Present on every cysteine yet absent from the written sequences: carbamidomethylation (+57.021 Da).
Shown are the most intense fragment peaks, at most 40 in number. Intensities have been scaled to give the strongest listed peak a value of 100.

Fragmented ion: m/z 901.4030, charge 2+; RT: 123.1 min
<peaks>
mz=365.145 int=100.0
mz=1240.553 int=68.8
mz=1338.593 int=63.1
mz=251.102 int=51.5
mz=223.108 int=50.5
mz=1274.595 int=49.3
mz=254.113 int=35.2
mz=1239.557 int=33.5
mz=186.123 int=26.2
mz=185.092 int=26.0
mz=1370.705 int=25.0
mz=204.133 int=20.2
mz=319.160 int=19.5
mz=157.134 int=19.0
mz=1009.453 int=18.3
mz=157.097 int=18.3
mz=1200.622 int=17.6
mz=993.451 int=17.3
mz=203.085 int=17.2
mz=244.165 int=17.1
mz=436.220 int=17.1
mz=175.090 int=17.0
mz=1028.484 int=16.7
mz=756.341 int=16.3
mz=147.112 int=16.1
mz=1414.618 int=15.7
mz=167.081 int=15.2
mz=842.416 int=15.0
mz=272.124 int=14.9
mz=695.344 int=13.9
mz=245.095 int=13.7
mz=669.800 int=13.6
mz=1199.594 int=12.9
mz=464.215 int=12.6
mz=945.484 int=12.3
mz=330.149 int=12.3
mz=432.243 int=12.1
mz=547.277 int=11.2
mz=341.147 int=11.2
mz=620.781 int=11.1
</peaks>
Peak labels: y1 147.112; a2 223.108; b2 251.102; int PMT 330.149; b3 365.145; a4 436.220; b4 464.215; y12^2 669.800; y9 1009.453; y12-64 1274.595; y12 1338.593
Peptide call: SYNVPMTPMDAVAM[Oxidation]MK
Est. probability: 30%
Not ruled out: SYNVPMTPM[Oxidation]DAVAMMK (prob. 20%); SYNVPMTPMDAVAMM[Oxidation]K (prob. 20%); SYNVPM[Oxidation]TPMDAVAMMK (prob. 20%)
The doubt is over which residue is modified.
Species: Bdellovibrio bacteriovorus | Precursor neutral mass: 1800.791 Da

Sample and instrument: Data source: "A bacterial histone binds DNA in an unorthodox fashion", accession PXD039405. Recorded for this sample: organism: Bdellovibrio bacteriovorus; material: cells; extract: whole cell extract; method: Q Exactive, HCD, 120 min gradient. The sample was digested using trypsin. Peptides were fragmented with HCD.